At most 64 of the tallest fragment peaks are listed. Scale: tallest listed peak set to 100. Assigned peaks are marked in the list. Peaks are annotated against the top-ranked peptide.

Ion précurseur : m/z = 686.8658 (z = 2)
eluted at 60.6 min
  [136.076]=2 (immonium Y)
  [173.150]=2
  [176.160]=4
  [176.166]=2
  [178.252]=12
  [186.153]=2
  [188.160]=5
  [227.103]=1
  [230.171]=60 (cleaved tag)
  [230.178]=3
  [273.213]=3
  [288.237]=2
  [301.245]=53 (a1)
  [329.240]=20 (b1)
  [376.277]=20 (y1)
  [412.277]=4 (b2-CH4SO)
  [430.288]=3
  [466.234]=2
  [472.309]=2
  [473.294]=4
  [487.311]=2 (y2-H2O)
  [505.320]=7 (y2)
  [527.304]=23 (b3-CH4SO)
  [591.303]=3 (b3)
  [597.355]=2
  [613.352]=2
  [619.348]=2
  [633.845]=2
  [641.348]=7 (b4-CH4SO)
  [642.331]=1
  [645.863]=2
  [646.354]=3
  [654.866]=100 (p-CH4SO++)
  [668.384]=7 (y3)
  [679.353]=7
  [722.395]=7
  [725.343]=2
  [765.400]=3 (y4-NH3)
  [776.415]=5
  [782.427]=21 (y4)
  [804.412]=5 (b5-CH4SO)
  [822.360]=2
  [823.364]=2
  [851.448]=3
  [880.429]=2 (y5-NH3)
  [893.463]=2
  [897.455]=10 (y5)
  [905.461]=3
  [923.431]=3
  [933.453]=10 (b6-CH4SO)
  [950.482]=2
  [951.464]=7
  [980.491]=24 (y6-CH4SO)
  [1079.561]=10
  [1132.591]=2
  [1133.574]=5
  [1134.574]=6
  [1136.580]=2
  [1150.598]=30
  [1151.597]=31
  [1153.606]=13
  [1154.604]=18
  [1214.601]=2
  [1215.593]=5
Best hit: [TMT6plex]-VM[Oxidation]DNYEK[TMT6plex]
Conf.: almost certain, 99%
Runners-up: none in contention
Modified residues: a TMT 6/10/11-plex tag on the N-terminus, oxidation on M2 and a TMT 6/10/11-plex tag on K7
Calculated monoisotopic mass: 1371.7110 Da
Precursor error: +4.4 ppm
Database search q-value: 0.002
Measured neutral mass: 1371.717 Da
Order not shown by the fragments: none

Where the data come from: Species: Desulfitobacterium hafniense DCB-2. Recorded for this sample: strain: DCB-2; material: cells; extract: OFF-Gel peptide fraction; fraction: 02. The protease here was trypsin. MS instrument: Orbitrap Fusion Lumos | fragmentation: HCD.